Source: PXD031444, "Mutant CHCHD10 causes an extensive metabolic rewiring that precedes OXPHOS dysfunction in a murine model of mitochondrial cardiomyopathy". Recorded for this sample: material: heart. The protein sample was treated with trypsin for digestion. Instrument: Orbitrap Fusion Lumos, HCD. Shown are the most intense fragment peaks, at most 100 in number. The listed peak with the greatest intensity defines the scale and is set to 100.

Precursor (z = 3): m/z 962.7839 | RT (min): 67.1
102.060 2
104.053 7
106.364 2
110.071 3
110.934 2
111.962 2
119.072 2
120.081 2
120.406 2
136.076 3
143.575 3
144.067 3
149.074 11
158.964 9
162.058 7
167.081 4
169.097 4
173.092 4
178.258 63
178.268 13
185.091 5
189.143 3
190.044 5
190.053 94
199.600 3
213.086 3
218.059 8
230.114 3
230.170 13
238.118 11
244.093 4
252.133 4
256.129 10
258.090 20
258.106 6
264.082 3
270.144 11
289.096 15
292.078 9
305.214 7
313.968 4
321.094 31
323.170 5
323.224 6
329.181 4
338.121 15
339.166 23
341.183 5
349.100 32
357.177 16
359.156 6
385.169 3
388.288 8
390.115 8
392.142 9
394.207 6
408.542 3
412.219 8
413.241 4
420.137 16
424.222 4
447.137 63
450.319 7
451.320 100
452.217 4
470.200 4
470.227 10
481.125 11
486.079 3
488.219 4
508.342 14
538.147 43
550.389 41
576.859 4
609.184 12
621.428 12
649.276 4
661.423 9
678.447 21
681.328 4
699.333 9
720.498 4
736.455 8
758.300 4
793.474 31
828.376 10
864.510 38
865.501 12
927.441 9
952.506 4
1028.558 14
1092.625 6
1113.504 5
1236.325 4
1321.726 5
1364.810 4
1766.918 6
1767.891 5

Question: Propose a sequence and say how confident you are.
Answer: [Acetyl]-M[Oxidation]MC[Carbamidomethyl]GAPSATMPATAETQEVADQVK[TMTpro]
Confidence: fairly confident, 95%

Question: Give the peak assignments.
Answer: {"451.320": "y1", "190.053": "b1", "538.147": "b4", "550.389": "y2", "864.510": "y5", "349.100": "internal MC[Carbamidomethyl]G", "793.474": "y4", "321.094": "b2", "339.166": "internal QEV-H2O", "678.447": "y3", "357.177": "internal QEV", "420.137": "internal MC[Carbamidomethyl]GA", "289.096": "internal C[Carbamidomethyl]GA", "609.184": "b5", "238.118": "internal APS-H2O", "270.144": "internal PAT", "481.125": "b3", "470.227": "internal PATAE", "256.129": "internal APS", "661.423": "y3-NH3", "104.053": "immonium M", "305.214": "cleaved tag", "162.058": "a1", "359.156": "internal ETQ", "1092.625": "y7", "341.183": "internal PATA", "1321.726": "y9", "252.133": "internal PAT-H2O", "488.219": "internal PSATM"}